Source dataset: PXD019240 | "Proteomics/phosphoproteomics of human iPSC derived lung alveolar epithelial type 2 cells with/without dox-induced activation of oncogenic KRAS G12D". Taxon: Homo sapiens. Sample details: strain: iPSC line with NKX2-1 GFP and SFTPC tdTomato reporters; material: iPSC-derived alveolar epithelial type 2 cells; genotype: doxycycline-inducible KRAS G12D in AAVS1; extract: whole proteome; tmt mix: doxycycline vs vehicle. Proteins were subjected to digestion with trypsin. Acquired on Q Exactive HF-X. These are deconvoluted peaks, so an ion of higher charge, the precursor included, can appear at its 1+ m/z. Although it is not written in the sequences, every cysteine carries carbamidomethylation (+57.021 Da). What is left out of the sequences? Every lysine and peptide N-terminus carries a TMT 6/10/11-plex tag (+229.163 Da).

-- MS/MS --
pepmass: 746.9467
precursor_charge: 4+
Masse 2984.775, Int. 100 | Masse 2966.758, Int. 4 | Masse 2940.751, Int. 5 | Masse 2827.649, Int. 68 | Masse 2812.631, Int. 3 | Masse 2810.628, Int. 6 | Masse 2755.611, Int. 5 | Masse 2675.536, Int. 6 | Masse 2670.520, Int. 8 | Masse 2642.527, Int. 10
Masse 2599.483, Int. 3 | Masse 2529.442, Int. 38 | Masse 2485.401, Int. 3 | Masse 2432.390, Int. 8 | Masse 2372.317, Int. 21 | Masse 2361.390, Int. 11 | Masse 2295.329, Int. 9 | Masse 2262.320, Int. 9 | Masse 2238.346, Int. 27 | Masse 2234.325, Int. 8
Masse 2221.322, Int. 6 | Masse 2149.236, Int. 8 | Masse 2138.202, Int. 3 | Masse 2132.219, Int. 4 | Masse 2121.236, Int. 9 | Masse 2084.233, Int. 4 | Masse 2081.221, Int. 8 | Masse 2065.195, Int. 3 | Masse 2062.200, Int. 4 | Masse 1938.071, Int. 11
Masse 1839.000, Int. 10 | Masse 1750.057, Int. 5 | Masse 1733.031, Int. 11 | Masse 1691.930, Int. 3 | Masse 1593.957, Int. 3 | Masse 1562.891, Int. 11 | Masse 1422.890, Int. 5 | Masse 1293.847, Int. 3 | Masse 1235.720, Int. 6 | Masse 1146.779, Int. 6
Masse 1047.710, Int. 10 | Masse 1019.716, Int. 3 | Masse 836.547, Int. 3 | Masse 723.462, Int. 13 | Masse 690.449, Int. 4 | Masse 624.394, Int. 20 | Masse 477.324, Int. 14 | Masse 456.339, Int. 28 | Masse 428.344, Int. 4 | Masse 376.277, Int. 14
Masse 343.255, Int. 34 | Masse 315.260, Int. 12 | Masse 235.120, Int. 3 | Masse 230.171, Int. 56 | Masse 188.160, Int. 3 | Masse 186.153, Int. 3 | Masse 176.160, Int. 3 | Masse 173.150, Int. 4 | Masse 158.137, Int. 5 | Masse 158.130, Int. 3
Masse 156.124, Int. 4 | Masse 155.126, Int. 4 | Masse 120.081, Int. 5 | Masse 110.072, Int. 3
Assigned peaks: 110.072 imm(H), 120.081 imm(F), 230.171 cleaved tag, 235.120 internal-PH, 315.260 a1, 343.255 b1, 376.277 y1, 428.344 a2, 456.339 b2, 477.324 y2, 624.394 y3, 690.449 b4, 723.462 y4, 836.547 y5, 1019.716 a5, 1047.710 b5, 1146.779 b6, 1235.720 y9, 1293.847 b7, 1422.890 b8, 1562.891 y12, 1593.957 b10, 1691.930 y13, 1733.031 b11-NH3, 1750.057 b11, 1839.000 y14, 1938.071 y15, 2062.200 b14, 2121.236 a15, 2132.219 b15-NH3, 2149.236 b15, 2234.325 a16, 2262.320 b16, 2295.329 y16, 2361.390 b17, 2432.390 y17, 2529.442 y18, 2642.527 y19, 2984.775 p
Candidates, best first: {"LLPHKVFEGNRPTNSIVFTK": "99%"}
PTMs: only the fixed ones
Molecular formula: C130[13C]12H229N32[15N]3O34
Calculated mass: 2983.7580 Da
Backbone bonds with an ion: 16 of 19
Protein match: Glucose-6-phosphate isomerase (GPI, P06744)
Species: Homo sapiens